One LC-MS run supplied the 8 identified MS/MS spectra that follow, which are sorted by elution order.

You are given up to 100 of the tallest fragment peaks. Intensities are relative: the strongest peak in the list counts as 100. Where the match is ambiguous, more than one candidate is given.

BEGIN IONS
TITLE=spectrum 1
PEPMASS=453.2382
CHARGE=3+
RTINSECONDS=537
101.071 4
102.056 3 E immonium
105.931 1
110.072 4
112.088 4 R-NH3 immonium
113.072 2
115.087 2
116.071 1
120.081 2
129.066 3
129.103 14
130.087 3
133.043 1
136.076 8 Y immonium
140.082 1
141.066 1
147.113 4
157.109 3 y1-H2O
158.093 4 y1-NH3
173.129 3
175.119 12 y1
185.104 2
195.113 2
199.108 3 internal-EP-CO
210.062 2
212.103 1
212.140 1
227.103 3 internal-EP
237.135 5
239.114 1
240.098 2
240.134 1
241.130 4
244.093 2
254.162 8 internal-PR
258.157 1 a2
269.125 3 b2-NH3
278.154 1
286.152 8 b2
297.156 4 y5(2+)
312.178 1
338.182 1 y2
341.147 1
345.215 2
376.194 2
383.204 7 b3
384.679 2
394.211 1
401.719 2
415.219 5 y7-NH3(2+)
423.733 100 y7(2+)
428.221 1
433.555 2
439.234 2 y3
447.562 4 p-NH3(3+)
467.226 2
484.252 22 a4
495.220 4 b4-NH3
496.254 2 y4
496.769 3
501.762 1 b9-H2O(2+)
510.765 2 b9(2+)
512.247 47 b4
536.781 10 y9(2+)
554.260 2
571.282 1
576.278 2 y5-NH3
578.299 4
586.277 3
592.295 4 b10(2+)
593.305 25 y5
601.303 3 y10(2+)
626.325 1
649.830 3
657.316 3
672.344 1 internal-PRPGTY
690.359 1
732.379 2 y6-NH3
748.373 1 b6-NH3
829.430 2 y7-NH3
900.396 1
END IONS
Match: REPEPRPGTYR, 99%
Mods: none
Formula: C58H92N20O18
Monoisotopic mass: 1356.6898 Da
Explained intensity: 74%
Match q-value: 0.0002
Stretches of unproven order: P5-R6

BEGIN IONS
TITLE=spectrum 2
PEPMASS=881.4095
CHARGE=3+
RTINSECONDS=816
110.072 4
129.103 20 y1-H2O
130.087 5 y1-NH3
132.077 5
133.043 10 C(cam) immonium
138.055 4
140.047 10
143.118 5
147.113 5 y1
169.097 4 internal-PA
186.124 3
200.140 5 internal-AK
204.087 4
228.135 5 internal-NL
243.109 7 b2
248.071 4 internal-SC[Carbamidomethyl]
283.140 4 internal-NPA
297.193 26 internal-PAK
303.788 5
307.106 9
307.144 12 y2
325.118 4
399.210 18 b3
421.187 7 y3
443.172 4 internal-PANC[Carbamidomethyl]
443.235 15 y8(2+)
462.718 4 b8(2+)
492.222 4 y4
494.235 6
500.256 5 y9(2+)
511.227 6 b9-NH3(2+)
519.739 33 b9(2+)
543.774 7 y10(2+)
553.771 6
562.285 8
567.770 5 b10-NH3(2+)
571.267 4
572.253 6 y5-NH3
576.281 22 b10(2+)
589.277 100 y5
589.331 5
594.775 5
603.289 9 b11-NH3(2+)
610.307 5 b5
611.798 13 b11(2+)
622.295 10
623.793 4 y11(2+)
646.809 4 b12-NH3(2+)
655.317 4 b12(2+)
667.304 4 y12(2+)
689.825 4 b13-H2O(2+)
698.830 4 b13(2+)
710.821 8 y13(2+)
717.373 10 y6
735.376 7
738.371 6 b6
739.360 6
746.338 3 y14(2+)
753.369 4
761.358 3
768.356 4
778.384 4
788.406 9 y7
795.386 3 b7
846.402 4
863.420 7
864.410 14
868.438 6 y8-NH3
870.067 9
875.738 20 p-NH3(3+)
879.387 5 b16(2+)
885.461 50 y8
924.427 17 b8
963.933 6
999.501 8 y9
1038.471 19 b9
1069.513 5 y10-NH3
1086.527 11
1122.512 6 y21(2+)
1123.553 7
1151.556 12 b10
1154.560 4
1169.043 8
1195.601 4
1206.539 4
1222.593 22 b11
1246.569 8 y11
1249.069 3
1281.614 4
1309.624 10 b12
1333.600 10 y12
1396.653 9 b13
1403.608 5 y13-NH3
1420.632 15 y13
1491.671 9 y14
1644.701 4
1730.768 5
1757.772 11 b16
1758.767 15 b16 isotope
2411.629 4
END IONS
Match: NQRPNQGENLASSC[Carbamidomethyl]SNPAKPANC[Carbamidomethyl]K, 99%
Mods: carbamidomethylation on C14 and carbamidomethylation on C23
Formula: C104H172N38O39S2
Monoisotopic mass: 2641.2085 Da
Explained intensity: 76%
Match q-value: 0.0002
Stretches of unproven order: N1-Q2, P4-N5

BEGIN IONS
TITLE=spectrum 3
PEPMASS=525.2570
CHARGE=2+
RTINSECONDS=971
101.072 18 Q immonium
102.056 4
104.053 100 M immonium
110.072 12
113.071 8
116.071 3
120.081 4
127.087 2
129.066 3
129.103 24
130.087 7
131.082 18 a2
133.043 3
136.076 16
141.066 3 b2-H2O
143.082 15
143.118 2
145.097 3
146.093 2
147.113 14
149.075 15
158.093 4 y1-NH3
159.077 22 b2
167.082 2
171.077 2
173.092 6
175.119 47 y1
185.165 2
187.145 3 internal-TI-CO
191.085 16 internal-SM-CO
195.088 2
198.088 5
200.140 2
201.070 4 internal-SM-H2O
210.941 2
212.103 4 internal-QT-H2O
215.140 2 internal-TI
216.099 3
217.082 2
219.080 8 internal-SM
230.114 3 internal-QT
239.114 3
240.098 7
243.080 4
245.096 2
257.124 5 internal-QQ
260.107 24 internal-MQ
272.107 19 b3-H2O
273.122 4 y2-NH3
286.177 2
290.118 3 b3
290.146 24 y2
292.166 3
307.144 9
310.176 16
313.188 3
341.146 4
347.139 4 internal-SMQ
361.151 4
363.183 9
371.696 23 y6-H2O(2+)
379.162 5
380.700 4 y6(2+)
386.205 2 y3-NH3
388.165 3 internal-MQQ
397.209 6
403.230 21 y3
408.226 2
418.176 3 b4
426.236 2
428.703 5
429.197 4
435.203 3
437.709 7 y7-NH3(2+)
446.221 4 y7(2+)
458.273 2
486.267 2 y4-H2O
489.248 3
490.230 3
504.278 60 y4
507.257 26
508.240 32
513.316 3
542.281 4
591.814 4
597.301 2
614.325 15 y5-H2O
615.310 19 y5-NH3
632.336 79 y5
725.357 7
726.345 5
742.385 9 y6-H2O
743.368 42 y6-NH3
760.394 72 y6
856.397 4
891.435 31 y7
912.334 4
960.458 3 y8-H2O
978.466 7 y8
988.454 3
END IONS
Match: ASMQQTIDR, 99%
Mods: none
Formula: C41H72N14O16S
Monoisotopic mass: 1048.4971 Da
Explained intensity: 67%
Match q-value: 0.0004
Stretches of unproven order: none

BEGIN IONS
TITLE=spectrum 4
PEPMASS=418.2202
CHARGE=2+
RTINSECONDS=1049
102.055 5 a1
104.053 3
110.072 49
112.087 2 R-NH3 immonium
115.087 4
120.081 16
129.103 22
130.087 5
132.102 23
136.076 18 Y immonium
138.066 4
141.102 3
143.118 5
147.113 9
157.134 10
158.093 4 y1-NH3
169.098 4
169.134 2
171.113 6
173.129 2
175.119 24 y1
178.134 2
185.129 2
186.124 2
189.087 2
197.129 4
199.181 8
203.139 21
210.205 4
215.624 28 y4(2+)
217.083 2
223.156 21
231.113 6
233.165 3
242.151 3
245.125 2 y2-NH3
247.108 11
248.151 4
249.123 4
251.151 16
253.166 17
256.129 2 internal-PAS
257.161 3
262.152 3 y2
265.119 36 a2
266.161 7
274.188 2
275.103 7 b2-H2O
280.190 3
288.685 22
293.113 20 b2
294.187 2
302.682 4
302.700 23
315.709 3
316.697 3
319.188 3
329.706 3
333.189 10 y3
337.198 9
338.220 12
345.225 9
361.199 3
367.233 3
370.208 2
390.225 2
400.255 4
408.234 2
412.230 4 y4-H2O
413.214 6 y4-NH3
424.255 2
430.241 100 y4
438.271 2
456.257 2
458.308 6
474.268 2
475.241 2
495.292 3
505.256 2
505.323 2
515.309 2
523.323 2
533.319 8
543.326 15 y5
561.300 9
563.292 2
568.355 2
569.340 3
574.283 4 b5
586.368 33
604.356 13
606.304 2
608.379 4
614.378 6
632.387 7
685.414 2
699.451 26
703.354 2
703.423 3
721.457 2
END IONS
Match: EYIPASR, 98%
Mods: none
Formula: C37H58N10O12
Monoisotopic mass: 834.4236 Da
Explained intensity: 34%
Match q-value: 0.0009
Stretches of unproven order: E1-Y2

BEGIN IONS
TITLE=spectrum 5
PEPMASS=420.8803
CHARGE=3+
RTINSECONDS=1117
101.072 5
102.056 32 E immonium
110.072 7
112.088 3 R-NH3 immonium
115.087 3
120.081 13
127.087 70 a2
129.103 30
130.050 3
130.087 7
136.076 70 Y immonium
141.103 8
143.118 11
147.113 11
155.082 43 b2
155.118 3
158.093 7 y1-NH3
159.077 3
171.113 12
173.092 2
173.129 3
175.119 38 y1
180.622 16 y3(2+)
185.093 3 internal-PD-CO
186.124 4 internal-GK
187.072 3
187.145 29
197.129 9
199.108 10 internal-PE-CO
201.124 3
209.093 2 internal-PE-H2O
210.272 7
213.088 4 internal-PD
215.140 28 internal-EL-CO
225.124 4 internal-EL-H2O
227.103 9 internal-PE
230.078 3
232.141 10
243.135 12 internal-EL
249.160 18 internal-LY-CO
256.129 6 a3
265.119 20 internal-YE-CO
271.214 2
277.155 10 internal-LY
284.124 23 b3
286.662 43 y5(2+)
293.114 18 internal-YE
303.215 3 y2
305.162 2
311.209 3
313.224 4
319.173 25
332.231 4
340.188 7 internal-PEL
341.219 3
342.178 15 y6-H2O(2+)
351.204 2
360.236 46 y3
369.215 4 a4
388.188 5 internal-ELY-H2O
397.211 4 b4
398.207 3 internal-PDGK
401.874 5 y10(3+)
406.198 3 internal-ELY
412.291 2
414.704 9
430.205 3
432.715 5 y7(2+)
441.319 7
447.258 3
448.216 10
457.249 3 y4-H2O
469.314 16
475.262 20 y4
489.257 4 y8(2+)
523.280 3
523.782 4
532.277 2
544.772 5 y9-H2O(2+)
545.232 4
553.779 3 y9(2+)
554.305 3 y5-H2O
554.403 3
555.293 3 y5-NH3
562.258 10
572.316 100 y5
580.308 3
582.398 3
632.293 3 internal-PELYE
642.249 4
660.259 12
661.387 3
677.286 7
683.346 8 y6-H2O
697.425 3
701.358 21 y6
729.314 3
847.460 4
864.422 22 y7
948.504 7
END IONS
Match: GPELYEPDGKR, 99%
Mods: none
Formula: C55H85N15O19
Monoisotopic mass: 1259.6146 Da
Explained intensity: 69%
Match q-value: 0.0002
Stretches of unproven order: none

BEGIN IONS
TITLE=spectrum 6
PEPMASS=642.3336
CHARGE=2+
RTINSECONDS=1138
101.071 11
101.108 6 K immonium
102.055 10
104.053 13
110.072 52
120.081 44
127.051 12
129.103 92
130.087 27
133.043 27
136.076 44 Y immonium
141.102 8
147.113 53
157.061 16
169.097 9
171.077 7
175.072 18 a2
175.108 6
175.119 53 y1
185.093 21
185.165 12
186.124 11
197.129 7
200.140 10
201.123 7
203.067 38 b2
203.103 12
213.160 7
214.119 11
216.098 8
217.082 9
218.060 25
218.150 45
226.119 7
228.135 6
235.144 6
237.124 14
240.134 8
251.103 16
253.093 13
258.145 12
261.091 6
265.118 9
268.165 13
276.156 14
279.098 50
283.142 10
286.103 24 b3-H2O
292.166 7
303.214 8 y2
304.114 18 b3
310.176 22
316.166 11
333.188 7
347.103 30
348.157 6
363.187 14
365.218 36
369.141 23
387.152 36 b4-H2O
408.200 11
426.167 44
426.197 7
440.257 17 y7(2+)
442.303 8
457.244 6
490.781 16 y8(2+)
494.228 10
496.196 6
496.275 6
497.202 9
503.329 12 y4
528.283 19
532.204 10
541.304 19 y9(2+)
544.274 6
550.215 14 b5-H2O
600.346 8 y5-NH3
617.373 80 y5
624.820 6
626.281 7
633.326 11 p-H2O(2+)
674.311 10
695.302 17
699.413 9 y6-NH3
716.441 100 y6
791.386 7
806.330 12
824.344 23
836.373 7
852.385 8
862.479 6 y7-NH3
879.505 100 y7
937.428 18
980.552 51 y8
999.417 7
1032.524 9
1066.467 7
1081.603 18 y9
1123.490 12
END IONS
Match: SDTTYVNSLKR, 99%
Mods: none
Formula: C54H90N16O20
Monoisotopic mass: 1282.6517 Da
Explained intensity: 37%
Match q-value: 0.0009
Stretches of unproven order: S1-D2, S8-L9

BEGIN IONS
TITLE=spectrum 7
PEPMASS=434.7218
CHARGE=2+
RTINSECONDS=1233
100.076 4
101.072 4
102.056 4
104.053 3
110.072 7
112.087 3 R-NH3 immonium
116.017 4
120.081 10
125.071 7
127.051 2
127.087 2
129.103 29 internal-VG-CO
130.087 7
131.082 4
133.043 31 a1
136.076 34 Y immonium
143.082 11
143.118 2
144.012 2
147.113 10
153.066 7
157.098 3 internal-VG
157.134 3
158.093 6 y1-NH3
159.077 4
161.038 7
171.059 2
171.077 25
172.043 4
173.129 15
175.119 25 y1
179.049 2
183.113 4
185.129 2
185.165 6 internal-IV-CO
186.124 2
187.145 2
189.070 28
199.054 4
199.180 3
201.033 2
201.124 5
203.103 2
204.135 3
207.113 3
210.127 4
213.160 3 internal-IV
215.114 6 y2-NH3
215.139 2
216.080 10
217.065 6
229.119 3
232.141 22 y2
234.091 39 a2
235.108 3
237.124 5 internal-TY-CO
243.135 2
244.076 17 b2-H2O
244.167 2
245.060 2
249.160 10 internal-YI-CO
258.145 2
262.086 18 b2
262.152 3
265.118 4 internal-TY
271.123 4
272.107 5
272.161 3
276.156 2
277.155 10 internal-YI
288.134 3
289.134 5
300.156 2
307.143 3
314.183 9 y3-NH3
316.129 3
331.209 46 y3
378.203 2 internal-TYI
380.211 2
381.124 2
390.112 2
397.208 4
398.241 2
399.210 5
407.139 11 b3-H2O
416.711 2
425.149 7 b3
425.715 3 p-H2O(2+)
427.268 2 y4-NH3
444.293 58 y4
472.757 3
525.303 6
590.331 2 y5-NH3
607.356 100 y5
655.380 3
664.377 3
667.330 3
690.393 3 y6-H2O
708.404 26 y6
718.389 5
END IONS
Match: C[Carbamidomethyl]TYIVGR, 99%
Mods: carbamidomethylation on C1
Formula: C37H61N11O11S
Monoisotopic mass: 867.4273 Da
Explained intensity: 63%
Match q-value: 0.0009
Stretches of unproven order: none

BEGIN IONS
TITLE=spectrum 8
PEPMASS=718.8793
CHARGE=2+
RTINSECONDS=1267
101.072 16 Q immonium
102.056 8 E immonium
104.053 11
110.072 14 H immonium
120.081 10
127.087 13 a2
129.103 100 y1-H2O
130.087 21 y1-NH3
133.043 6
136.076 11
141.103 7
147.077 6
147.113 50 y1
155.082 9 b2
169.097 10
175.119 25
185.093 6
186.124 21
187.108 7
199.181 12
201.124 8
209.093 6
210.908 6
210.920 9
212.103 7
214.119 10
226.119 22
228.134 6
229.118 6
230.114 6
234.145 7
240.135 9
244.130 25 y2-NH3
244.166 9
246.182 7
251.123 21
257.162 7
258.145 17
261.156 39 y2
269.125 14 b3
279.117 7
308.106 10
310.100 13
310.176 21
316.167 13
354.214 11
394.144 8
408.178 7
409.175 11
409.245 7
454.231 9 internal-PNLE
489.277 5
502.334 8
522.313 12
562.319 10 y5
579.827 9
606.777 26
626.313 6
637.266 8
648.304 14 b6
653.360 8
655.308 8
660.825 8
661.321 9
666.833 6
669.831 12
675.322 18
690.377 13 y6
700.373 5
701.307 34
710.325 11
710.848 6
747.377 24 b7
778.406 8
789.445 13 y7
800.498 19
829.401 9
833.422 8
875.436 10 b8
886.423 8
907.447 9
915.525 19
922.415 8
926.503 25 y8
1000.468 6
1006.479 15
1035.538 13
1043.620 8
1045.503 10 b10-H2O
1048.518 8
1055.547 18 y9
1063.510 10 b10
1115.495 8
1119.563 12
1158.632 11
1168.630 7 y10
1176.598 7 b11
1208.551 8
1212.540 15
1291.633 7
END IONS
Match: GPNLEHVQSTINK, 99%
Mods: none
Formula: C61H101N19O21
Monoisotopic mass: 1435.7419 Da
Explained intensity: 37%
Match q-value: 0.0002
Stretches of unproven order: G1-P2, S9-T10

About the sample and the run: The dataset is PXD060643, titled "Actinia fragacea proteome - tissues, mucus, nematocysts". Sample organism: Actinia fragacea. Sample conditions: extract: SDT buffer protein extract, trypsin digest. Protease used: trypsin. Spectra from Q Exactive HF, fragmentation method HCD.